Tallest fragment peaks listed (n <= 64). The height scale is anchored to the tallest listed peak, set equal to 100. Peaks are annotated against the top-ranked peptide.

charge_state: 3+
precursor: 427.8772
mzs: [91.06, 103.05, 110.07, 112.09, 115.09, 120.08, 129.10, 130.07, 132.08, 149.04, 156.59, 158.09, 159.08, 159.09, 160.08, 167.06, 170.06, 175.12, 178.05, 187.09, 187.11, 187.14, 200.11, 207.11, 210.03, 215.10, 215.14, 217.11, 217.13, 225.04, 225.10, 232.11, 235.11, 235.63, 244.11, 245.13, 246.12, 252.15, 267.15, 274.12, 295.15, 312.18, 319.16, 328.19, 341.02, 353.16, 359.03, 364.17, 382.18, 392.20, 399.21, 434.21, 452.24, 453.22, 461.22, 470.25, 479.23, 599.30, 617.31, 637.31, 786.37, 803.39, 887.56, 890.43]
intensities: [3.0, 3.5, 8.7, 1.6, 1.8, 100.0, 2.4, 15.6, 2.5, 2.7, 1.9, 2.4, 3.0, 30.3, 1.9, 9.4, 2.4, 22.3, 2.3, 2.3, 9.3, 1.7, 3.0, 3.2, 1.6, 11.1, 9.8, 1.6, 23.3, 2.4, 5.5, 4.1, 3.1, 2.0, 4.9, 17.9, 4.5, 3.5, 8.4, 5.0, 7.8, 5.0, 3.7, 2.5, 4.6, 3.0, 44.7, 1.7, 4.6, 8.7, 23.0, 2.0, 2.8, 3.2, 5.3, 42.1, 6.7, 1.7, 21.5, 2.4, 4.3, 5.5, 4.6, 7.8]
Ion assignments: immonium F at 120.08, y4 at 470.25, immonium W at 159.09, a2 at 217.13, y3 at 399.21, y1 at 175.12, y5 at 617.31, b2 at 245.13, immonium H at 110.07, b3 at 392.20, y7 at 890.43, y2-17 at 295.15, b4 at 479.23, internal SH at 225.10, y6 at 803.39, b4-18 at 461.22, y2 at 312.18, internal SW at 274.12, y3-17 at 382.18, internal SW-28 at 246.12, y6-17 at 786.37, internal FS-28 at 207.11, y4-17 at 453.22, internal FS at 235.11, y3^2 at 200.11, y4-18 at 452.24, y1-17 at 158.09, y4^2 at 235.63, y2^2 at 156.59, y5-18 at 599.30, immonium R-17 at 112.09
Best hit: PFFSWFASHR
Confidence: 0.99
PTMs: none; Precursor mass error: +0.5 ppm; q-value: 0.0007

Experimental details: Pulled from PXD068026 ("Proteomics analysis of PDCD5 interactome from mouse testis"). Biological source: Mus musculus. The study identifies proteins that interact with PDCD5 in mouse testis. PDCD5 was immunoprecipitated from wild type mouse testis and the co-purified proteins were identified by LC-MS/MS. Peptides were produced with trypsin as the protease. MS instrument: Q Exactive Plus. Fragment peaks have been charge-reduced to 1+ wherever their charge could be determined.